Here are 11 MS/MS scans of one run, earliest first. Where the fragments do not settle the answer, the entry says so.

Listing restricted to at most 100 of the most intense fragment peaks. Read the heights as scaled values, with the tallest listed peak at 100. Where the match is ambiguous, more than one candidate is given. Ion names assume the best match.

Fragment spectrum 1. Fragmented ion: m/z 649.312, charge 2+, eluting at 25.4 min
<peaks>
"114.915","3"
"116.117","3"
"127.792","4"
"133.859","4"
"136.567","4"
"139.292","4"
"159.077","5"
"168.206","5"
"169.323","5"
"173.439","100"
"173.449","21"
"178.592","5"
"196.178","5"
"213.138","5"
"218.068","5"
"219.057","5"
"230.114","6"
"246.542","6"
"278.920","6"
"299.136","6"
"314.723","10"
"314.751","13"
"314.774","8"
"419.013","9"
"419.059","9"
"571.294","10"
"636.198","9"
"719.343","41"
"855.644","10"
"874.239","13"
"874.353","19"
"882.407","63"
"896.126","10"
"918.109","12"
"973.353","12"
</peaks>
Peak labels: 719.343: y9+ | 882.407: y10+ | 159.077: b2+ | 230.114: b3+ | 299.136: b4-H2O+
Peptide candidates:
1. SAASVYAGAGGSGSR (0.90)
Bond coverage: 4 of 14 | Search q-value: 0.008 | Measured neutral mass: 1296.609 Da

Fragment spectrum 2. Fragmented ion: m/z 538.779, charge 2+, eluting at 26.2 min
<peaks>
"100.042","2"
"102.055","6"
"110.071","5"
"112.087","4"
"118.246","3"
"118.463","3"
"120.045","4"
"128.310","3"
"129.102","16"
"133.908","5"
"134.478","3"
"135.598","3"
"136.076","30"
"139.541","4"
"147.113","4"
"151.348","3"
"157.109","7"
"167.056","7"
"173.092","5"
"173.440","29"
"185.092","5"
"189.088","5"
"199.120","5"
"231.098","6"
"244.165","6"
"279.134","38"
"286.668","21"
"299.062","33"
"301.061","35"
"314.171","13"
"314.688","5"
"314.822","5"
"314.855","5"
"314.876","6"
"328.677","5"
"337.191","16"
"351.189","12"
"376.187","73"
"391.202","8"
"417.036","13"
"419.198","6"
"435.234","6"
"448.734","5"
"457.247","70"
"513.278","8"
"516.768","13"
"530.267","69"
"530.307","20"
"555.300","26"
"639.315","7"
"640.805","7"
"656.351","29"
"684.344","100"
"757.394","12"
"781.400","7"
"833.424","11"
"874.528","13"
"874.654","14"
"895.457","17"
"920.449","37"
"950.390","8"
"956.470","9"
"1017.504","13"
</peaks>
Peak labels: 279.134: y2+ | 376.187: y3+ | 833.424: y7+ | 920.449: y8+ | 286.668: b5++ | 351.189: b6++ | 555.300: b5-NH3+ | 684.344: b6-NH3+ | 781.400: b7-NH3+ | 391.202: b7-NH3++ | 530.267: parent-NH3++ | 173.092: internal AT | 102.055: imm(E) | 112.087: imm(R-NH3) | 136.076: imm(Y)
Peptide candidates:
1. RSATREPPY (0.95)
Bond coverage: 5 of 8 | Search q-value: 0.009 | Measured neutral mass: 1075.543 Da

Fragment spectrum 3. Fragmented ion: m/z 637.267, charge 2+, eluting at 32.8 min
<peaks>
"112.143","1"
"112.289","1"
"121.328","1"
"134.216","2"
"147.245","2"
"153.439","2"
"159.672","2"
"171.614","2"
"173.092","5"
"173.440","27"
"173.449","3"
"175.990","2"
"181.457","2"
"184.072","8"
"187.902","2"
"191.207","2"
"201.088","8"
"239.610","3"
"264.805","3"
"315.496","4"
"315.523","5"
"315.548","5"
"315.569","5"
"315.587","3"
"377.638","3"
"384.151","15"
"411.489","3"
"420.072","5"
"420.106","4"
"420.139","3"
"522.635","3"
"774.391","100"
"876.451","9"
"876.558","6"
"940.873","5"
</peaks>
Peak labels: none made
Peptide candidates: unknown
Measured neutral mass: 1272.519 Da

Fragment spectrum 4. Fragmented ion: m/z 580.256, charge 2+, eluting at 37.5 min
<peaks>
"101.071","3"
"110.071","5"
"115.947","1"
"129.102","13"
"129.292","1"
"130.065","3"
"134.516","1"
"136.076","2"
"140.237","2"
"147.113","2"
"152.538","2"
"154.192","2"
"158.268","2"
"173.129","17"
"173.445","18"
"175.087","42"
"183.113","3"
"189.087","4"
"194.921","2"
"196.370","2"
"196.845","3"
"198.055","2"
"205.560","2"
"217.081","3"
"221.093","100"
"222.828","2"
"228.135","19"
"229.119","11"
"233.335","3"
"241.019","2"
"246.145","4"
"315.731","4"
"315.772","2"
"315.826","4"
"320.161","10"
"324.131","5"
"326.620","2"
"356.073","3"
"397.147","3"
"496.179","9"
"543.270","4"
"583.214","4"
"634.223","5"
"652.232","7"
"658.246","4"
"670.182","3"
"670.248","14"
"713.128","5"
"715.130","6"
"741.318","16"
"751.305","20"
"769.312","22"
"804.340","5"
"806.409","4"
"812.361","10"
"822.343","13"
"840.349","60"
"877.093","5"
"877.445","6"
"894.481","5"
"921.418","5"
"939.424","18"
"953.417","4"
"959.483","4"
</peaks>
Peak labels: none made
Peptide candidates: unassigned
Measured neutral mass: 1158.497 Da

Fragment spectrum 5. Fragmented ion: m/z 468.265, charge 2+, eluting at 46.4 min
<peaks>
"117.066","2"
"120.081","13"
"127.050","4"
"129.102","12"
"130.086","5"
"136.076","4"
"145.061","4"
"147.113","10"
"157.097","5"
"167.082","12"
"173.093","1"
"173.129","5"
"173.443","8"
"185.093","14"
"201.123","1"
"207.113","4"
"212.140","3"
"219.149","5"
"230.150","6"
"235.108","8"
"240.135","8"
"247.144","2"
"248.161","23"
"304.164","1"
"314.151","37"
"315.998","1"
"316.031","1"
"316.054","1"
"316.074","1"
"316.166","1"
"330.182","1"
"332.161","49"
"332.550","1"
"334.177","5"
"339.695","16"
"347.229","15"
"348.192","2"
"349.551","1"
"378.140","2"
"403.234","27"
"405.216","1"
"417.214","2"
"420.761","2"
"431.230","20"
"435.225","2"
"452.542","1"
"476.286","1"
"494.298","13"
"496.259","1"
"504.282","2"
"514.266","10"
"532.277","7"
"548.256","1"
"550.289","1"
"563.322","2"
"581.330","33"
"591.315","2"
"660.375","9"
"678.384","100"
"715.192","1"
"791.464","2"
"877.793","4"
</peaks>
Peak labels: 147.113: y1+ | 347.229: y3+ | 494.298: y4+ | 581.330: y5+ | 678.384: y6+ | 339.695: y6++ | 129.102: y1-H2O+ | 130.086: y1-NH3+ | 476.286: y4-H2O+ | 563.322: y5-H2O+ | 660.375: y6-H2O+ | 240.135: b2-H2O+ | 230.150: a2+ | 157.097: internal PS-CO | 167.082: internal PS-H2O | 173.129: internal IS-CO | 185.093: internal PS | 201.123: internal IS | 207.113: internal SF-CO | 235.108: internal SF | 314.151: internal PSF-H2O | 330.182: internal SFI-H2O | 332.161: internal PSF | 348.192: internal SFI | 435.225: internal SFIS | 532.277: internal PSFIS | 120.081: imm(F)
Peptide candidates:
1. KEPSFISK (0.95)
Bond coverage: 5 of 7 | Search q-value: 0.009 | Measured neutral mass: 934.515 Da

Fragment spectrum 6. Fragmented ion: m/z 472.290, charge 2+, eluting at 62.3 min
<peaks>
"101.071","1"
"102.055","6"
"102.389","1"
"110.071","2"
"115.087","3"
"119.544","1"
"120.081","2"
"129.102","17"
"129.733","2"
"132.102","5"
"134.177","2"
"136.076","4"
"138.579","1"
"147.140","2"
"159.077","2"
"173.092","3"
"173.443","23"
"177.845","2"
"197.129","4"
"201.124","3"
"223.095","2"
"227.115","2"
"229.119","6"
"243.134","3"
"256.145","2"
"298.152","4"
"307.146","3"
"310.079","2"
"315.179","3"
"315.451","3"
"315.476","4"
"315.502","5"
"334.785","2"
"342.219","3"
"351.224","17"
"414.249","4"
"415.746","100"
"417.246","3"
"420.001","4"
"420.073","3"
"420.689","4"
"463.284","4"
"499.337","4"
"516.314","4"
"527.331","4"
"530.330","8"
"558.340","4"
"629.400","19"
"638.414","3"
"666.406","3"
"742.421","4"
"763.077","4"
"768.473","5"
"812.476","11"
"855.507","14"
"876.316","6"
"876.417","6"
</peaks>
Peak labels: 132.102: y1+ | 417.246: y3+ | 530.330: y4+ | 629.400: y5+ | 159.077: b2+ | 315.179: b3+ | 414.249: b4+ | 527.331: b5+ | 342.219: b6++ | 812.476: b7+ | 243.134: y2-H2O+ | 768.473: y6-NH3+ | 855.507: y7-NH3+ | 298.152: b3-NH3+ | 666.406: b6-NH3+ | 499.337: a5+ | 463.284: parent-H2O++ | 102.055: imm(E)
Peptide candidates:
1. ASRVIREL (0.95)
Bond coverage: 6 of 7 | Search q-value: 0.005 | Measured neutral mass: 942.565 Da

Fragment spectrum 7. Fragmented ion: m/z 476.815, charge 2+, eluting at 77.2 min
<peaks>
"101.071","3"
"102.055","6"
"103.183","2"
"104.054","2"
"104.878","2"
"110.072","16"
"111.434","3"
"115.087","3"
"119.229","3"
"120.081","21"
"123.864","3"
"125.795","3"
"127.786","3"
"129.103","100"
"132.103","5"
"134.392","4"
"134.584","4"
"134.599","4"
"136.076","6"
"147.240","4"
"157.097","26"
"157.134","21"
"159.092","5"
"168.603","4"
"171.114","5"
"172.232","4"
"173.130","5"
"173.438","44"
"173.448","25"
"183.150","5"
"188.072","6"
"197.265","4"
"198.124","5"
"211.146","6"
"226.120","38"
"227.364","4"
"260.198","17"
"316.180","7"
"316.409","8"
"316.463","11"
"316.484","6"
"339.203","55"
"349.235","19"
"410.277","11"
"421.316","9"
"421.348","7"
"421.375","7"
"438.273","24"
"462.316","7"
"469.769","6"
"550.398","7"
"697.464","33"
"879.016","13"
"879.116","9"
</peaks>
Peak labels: 132.103: y1+ | 260.198: y2+ | 697.464: y6+ | 349.235: y6++ | 157.097: b2+ | 129.103: a2+ | 339.203: internal PQL | 438.273: internal VPQL | 101.071: imm(Q)
Peptide candidates:
1. GVVPQLVKL (0.50)
2. none of these (0.50)
Measured neutral mass: 951.615 Da

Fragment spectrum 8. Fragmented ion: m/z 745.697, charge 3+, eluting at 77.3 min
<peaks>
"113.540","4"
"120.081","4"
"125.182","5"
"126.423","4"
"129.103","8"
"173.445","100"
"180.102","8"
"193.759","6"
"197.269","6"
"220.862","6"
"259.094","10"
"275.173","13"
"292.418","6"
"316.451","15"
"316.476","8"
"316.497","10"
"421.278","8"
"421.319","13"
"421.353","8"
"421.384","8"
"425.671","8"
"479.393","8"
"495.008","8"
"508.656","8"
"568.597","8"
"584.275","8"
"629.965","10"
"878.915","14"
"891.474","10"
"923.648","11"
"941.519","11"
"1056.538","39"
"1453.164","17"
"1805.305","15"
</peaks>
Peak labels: none made
Peptide candidates: unknown
Measured neutral mass: 2234.069 Da

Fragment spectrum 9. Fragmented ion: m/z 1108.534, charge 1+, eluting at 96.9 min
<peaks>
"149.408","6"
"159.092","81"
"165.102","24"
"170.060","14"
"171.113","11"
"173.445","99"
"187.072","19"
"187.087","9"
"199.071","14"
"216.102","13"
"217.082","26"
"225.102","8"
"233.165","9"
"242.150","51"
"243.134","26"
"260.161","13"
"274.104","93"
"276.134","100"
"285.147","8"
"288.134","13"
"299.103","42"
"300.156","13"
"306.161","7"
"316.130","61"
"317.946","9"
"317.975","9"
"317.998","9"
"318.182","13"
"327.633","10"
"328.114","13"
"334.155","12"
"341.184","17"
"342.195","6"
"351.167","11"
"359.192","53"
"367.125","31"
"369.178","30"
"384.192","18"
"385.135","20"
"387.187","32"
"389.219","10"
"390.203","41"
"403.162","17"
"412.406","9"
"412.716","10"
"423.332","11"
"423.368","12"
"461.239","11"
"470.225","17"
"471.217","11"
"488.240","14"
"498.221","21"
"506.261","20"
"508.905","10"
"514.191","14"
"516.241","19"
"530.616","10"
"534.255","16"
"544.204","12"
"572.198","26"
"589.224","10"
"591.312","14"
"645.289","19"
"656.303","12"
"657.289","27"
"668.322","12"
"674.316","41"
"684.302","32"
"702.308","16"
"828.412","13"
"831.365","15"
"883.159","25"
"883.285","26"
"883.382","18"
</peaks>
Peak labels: 260.161: y2+ | 316.130: b2+ | 403.162: b3+ | 589.224: b5+ | 702.308: b6+ | 242.150: y2-H2O+ | 389.219: y3-H2O+ | 514.191: b4-H2O+ | 684.302: b6-H2O+ | 831.365: b7-H2O+ | 288.134: a2+ | 674.316: a6+ | 159.092: imm(W)
Peptide candidates:
1. WESEGLFQI (0.90)
Bond coverage: 5 of 8 | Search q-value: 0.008 | Measured neutral mass: 1107.527 Da

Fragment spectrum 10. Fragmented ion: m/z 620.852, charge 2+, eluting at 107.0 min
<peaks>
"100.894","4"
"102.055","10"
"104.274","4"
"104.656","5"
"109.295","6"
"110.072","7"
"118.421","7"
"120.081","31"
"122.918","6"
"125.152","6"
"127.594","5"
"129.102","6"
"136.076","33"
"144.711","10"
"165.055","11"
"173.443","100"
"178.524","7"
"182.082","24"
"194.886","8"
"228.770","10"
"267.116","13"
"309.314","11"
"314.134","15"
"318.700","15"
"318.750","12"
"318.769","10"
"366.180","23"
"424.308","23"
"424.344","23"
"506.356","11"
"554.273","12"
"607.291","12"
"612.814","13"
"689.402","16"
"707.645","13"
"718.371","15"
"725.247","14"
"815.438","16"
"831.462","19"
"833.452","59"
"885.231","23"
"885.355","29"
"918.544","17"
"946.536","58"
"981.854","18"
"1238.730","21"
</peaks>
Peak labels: 182.082: y1+ | 366.180: b3+ | 689.402: b6+ | 833.452: b8+ | 946.536: b9+ | 815.438: b8-H2O+ | 918.544: a9+ | 102.055: imm(E) | 110.072: imm(H) | 136.076: imm(Y)
Peptide candidates:
1. VEHPLLSGLLY (0.95)
Bond coverage: 5 of 10 | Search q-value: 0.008 | Measured neutral mass: 1239.689 Da

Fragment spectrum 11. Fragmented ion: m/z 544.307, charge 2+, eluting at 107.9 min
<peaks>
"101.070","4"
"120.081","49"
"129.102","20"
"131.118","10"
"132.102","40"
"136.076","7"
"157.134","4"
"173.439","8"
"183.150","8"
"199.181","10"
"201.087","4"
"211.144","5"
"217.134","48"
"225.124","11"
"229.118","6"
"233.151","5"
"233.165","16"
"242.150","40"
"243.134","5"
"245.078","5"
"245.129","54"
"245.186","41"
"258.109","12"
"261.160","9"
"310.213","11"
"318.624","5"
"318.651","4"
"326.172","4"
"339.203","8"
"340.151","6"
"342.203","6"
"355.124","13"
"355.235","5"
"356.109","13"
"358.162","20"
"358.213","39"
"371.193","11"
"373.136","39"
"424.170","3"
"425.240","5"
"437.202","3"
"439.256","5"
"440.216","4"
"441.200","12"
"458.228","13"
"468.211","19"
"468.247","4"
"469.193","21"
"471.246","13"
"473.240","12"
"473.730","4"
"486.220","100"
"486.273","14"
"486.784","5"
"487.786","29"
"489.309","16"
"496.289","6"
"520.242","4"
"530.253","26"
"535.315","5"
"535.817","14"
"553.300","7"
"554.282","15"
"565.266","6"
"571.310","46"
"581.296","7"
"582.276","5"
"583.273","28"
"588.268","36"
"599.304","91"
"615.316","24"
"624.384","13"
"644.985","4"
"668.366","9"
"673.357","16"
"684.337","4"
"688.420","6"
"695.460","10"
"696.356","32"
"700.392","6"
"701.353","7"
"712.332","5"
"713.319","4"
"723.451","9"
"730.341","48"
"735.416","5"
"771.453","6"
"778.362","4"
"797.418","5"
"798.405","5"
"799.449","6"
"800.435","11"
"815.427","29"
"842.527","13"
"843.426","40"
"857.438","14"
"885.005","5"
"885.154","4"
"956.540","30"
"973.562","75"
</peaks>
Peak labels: 132.102: y1+ | 245.186: y2+ | 489.309: y4+ | 242.150: b2+ | 371.193: b3+ | 486.220: b4+ | 599.304: b5+ | 696.356: b6+ | 843.426: b7+ | 225.124: b2-NH3+ | 468.211: b4-H2O+ | 469.193: b4-NH3+ | 581.296: b5-H2O+ | 582.276: b5-NH3+ | 458.228: a4+ | 571.310: a5+ | 668.366: a6+ | 815.427: a7+ | 326.172: internal DLP | 340.151: internal EDL-H2O | 355.124: internal QED-H2O | 358.162: internal EDL | 358.213: internal LPF | 373.136: internal QED | 473.240: internal DLPF | 101.070: imm(Q) | 120.081: imm(F)
Peptide candidates:
1. IQEDLPFLL (0.98)
Bond coverage: 7 of 8 | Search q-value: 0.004 | Measured neutral mass: 1086.599 Da

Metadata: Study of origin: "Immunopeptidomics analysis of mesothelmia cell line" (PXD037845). Organism(s): Homo sapiens. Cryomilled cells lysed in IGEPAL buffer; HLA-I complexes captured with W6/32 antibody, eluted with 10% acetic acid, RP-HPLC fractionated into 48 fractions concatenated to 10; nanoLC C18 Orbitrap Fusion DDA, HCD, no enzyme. The analysis was done without digesting the sample with a protease. The spectra were recorded on Orbitrap Fusion.